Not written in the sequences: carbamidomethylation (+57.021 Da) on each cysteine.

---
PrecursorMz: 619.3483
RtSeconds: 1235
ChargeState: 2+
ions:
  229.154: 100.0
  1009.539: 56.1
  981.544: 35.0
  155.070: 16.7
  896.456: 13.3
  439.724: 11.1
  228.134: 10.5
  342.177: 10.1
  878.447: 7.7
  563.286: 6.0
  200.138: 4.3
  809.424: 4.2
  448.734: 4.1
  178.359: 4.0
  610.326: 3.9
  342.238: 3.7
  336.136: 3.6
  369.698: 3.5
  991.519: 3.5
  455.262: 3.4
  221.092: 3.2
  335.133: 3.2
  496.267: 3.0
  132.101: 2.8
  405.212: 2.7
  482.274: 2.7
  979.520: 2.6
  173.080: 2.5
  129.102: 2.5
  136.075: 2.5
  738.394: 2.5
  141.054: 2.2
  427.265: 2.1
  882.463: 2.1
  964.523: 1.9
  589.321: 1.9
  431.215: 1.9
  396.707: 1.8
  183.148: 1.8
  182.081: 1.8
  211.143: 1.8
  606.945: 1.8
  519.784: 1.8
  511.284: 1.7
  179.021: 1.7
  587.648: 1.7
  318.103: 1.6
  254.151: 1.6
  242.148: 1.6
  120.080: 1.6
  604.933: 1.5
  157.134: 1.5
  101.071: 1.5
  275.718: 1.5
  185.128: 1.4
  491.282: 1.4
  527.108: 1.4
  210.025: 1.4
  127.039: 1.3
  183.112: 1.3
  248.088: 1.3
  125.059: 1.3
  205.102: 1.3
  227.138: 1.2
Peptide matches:
1) PDRLQQASLPL: 0.99
Monoisotopic mass: 1236.6826 Da | Precursor mass error: -0.5 ppm | Matched intensity: 69% | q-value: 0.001 | Source protein: Chymotrypsinogen A (P00766) | Residues: 152-162 | Order not shown by the fragments: P1-L4
Peak labels: y(1) = 132.101 | y(2) = 229.154 | y(3) = 342.238 | b(4) = 482.274 | b(5) = 610.326 | b(6) = 738.394 | b(6)++ = 369.698 | b(7) = 809.424 | b(7)++ = 405.212 | b(8) = 896.456 | b(8)++ = 448.734 | b(9) = 1009.539 | y(2)-H2O = 211.143 | b(7)-NH3++ = 396.707 | b(8)-H2O = 878.447 | b(8)-H2O++ = 439.724 | b(9)-H2O = 991.519 | b(9)-H2O++ = 496.267 | a(9) = 981.544 | LQ internal = 242.148 | imm(Q) = 101.071

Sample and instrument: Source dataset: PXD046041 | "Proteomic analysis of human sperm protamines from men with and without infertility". Sample source (organism): Homo sapiens. The study assesses protamine isoforms and post-translational modifications in human sperm to find how they differ in infertile men with reduced sperm motility or low sperm count. Sperm from fertile normozoospermic men, infertile asthenozoospermic men and infertile oligoasthenoteratozoospermic men were analysed by top-down and bottom-up LC-MS. These bottom-up runs digest gel-isolated protamine bands with trypsin, chymotrypsin or elastase. Digested with chymotrypsin. Note that the instrument was Orbitrap Fusion Lumos.